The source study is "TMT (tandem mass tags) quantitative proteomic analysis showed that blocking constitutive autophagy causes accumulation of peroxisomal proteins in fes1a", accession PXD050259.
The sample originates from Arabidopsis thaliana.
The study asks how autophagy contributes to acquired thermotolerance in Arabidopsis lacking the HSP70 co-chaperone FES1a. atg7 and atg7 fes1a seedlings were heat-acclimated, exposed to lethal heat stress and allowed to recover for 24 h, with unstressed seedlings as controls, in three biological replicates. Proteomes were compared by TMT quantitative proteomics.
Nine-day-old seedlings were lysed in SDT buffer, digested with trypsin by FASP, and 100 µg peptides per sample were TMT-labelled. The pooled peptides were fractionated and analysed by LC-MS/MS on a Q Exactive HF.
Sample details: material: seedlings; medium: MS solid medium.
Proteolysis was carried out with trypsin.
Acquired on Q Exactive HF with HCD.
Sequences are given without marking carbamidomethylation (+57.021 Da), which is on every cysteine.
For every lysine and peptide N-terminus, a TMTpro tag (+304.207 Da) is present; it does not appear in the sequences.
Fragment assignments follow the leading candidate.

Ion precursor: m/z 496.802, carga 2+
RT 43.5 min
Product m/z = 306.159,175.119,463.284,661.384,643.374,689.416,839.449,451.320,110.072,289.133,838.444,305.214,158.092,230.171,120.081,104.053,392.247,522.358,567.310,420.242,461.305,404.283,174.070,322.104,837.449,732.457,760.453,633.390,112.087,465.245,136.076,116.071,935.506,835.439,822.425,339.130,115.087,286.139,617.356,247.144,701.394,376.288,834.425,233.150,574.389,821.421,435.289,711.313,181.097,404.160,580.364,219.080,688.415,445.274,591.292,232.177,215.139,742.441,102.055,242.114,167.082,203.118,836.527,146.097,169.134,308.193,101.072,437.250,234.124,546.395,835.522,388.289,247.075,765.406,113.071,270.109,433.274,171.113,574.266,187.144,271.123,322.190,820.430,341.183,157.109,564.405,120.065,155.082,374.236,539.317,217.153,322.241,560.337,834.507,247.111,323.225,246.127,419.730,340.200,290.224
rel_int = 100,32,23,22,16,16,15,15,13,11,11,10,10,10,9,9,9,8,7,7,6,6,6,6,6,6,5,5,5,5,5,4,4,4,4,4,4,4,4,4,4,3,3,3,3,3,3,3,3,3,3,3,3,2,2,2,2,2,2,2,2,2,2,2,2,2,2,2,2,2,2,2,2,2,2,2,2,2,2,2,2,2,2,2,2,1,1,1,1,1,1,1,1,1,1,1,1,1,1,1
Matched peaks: 120.07 [y1 +T], 233.15 [y2 +I], 392.25 [b1 +S], 463.28 [b2 +A], 560.34 [b3 +P], 661.38 [b4 +T], 760.45 [b5 +V], 102.06 [y1-H2O], 215.14 [y2-H2O], 445.27 [b2-H2O], 643.37 [b4-H2O], 742.44 [b5-H2O], 435.29 [a2], 633.39 [a4], 732.46 [a5], 305.21 [tag ion]
What it could be:
#1 SAPTVIT	98%
Bond coverage: 6 of 6; Observed mass: 991.589 Da